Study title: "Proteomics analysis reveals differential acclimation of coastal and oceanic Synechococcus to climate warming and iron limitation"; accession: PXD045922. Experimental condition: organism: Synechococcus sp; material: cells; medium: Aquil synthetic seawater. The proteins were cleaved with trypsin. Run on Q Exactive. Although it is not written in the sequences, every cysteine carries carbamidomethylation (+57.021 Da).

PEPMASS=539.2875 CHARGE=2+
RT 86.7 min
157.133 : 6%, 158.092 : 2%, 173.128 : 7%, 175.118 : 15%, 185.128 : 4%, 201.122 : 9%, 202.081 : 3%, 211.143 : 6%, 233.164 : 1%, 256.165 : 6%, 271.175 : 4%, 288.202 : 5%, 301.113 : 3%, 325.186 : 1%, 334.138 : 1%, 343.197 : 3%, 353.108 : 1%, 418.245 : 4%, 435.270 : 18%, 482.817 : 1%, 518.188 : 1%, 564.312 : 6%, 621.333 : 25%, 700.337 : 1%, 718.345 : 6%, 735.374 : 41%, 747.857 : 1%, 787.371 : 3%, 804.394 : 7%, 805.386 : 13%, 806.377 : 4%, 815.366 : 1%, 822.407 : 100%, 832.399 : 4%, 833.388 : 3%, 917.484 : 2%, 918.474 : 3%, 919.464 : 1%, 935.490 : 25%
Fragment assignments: no assignments
Rank 1: unidentified
Observed mass: 1076.560 Da